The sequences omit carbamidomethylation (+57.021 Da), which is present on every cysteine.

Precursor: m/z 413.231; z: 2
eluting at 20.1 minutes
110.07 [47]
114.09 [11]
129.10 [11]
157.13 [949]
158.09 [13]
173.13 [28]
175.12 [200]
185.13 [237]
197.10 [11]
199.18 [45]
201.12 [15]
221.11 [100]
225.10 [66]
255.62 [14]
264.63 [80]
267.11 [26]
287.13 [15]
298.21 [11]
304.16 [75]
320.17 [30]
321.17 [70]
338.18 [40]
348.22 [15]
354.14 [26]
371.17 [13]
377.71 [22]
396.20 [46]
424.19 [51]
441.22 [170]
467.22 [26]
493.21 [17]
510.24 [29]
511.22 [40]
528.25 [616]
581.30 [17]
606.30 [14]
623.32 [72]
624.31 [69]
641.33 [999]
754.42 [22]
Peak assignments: 175.12 -> y1 | 304.16 -> y2 | 441.22 -> y3 | 528.25 -> y4 | 264.63 -> y4²⁺ | 641.33 -> y5 | 321.17 -> y5²⁺ | 754.42 -> y6 | 377.71 -> y6²⁺ | 185.13 -> b2 | 298.21 -> b3 | 158.09 -> y1-NH3 | 287.13 -> y2-NH3 | 424.19 -> y3-NH3 | 510.24 -> y4-H2O | 511.22 -> y4-NH3 | 255.62 -> y4-H2O²⁺ | 623.32 -> y5-H2O | 624.31 -> y5-NH3 | 157.13 -> a2 | 173.13 -> internal LS-CO | 197.10 -> internal SH-CO | 201.12 -> internal LS | 225.10 -> internal SH | 267.11 -> internal HE | 320.17 -> internal LSH-H2O | 338.18 -> internal LSH | 354.14 -> internal SHE | 467.22 -> internal LSHE | 110.07 -> immonium H
Likeliest peptide: AILSHER
Conf.: secure, 99%
Mods: none
Molecular formula: C35H60N12O11
Matched intensity: 93%
Bond coverage: 6 of 6
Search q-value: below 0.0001
Protein match: asparagine synthase (glutamine-hydrolyzing) (Fjoh_2251, A5FHN9)
Taxon: Flavobacterium johnsoniae
Neutral mass: 824.447 Da
Order not shown by the fragments: none

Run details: The sample was taken from Flavobacterium johnsoniae UW101. Recorded for this sample: strain: UW101; extract: SDS-PAGE gel bands, trypsin digest. Digest: trypsin. Instrument for these spectra: Orbitrap Fusion Lumos.